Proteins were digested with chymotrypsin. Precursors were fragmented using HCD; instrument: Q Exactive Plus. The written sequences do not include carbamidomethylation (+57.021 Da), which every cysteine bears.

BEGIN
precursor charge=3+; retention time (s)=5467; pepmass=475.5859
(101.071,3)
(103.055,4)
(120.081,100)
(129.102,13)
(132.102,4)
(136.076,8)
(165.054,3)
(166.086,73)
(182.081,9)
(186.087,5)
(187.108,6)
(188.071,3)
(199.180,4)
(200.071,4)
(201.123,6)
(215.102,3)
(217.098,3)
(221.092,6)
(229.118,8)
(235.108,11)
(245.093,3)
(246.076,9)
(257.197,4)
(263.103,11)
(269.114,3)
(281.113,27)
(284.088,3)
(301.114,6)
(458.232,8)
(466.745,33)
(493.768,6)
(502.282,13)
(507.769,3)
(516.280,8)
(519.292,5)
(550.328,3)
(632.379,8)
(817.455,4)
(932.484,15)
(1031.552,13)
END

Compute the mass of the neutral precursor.
Using (m/z − 1.00728) × 3, the mass is 1423.736 Da.

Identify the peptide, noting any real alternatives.
1) KKFDLGQDVIDF, probability 0.99

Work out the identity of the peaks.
{"166.086": "y1", "281.113": "y2", "257.197": "b2", "129.102": "b2²⁺", "519.292": "b4", "632.379": "b5", "817.455": "b7", "932.484": "b8", "466.745": "b8²⁺", "1031.552": "b9", "516.280": "b9²⁺", "263.103": "y2-H2O", "458.232": "b8-NH3²⁺", "507.769": "b9-NH3²⁺", "186.087": "internal GQ", "187.108": "internal DV-CO", "201.123": "internal DL-CO", "215.102": "internal DV", "229.118": "internal DL", "301.114": "internal GQD", "101.071": "imm Q", "120.081": "imm F"}